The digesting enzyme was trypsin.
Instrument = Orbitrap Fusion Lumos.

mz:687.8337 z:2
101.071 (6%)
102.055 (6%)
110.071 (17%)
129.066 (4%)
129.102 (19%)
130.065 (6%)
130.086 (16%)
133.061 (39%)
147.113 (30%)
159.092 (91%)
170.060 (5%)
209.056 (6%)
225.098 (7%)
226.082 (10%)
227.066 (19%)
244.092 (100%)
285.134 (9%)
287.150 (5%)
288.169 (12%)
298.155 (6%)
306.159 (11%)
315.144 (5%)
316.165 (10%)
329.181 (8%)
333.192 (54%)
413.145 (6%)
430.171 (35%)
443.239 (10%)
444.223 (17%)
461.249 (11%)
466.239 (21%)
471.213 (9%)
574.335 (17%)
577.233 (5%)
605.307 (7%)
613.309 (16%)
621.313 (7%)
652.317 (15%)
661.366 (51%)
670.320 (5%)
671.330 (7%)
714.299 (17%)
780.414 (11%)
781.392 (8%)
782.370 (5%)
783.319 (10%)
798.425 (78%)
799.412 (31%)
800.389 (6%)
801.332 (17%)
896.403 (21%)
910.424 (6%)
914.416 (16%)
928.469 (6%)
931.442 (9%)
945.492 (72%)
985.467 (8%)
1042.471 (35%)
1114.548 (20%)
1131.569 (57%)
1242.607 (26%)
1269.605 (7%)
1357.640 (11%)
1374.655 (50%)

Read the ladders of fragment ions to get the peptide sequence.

Neutral precursor mass: 1373.653 Da, from m/z 687.8337 at charge 2+.

From a start of water plus a proton (19.018), the y ions read from the C-terminal end:
y1 147.113: +128.095 = K
y2 333.192: +186.079 = W
y3 461.249: +128.057 = Q
y4 574.335: +113.086 = L/I
y5 661.366: +87.031 = S
y6 798.425: +137.059 = H
y7 945.492: +147.067 = F
y8 1131.569: +186.077 = W
Step from the last y ion to MH+: 243.09 = a gap, perhaps D + Q, or E + N, or G + W

b ions read from the N-terminal end; the starting point is a proton (1.007):
b2 244.092: +243.085 = a gap, perhaps D + Q, or E + N, or G + W
b3 430.171: +186.079 = W
b5 714.299: +284.128 = a gap, perhaps F + H
b6 801.332: +87.033 = S
b7 914.416: +113.084 = L/I
b8 1042.471: +128.055 = Q
Interval from the last b ion to the full peptide (MH+ less H2O): 314.18 = a gap, perhaps K + W

Reading, N- to C-terminus: {243.085}WFHSLQWK (unresolved stretches are given as masses). Mass does not tell L from I, so L stands for either.

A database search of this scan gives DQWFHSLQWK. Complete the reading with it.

243.085 Da is DQ, whose residues add up to 243.086.
The whole peptide comes to 1373.652 Da, against 1373.653 measured.

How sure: 0.99
Peak labels: y1 +K at 147.11; y2 +W at 333.19; y3 +Q at 461.25; y4 +L at 574.34; y5 +S at 661.37; y6 +H at 798.43; y7 +F at 945.49; y8 +W at 1131.57; b2 +DQ at 244.09; b3 +W at 430.17; b5 +FH at 714.30; b6 +S at 801.33; b7 +L at 914.42; b8 +Q at 1042.47; y1-18 at 129.10; y1-17 at 130.09; y2-17 at 316.17; y3-18 at 443.24; y3-17 at 444.22; y6-18 at 780.41; y6-17 at 781.39; y7-17 at 928.47; y8-17 at 1114.55; y9-17 at 1242.61; y9-18^2 at 621.31; b2-18 at 226.08; b2-17 at 227.07; b3-17 at 413.15; b6-18 at 783.32; b7-18 at 896.40; p at 1374.66; internal-HS at 225.10; internal-FH at 285.13; internal-QW-28 at 287.15; internal-QW at 315.14; internal-SLQ at 329.18; internal-HSLQ at 466.24; internal-WFH at 471.21; imm(Q) at 101.07; imm(H) at 110.07; imm(W) at 159.09